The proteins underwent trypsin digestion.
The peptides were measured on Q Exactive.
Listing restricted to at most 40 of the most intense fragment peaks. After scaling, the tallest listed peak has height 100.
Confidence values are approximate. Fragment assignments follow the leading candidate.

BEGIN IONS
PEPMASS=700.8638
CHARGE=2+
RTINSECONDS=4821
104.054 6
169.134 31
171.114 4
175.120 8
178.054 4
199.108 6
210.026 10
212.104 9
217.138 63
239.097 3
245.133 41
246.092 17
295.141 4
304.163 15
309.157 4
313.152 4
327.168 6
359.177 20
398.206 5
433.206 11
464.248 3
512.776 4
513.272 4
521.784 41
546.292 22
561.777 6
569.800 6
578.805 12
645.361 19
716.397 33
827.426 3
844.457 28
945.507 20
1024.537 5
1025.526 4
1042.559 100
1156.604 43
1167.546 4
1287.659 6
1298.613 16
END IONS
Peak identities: 175.12 -> y1 +R | 304.16 -> y2 +E | 433.21 -> y3 +E | 546.29 -> y4 +L | 645.36 -> y5 +V | 716.40 -> y6 +A | 844.46 -> y7 +Q | 945.51 -> y8 +T | 1042.56 -> y9 +P | 521.78 -> y9^2+ | 1156.60 -> y10 +N | 578.81 -> y10^2+ | 245.13 -> b2 +IM | 359.18 -> b3 +N | 827.43 -> y7-NH3 | 464.25 -> y8-H2O^2+ | 1025.53 -> y9-NH3 | 512.78 -> y9-H2O^2+ | 513.27 -> y9-NH3^2+ | 569.80 -> y10-H2O^2+ | 217.14 -> a2 | 171.11 -> internal AV | 199.11 -> internal PT | 212.10 -> internal NP | 246.09 -> internal MN | 295.14 -> internal NPT-H2O | 309.16 -> internal PTQ-H2O | 313.15 -> internal NPT | 327.17 -> internal PTQ | 398.21 -> internal PTQA | 104.05 -> imm. M
Proposed sequence: IMNPTQAVLEER (0.99)
PTMs: none; Theoretical neutral mass: 1399.7129 Da; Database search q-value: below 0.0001; Order not shown by the fragments: I1-M2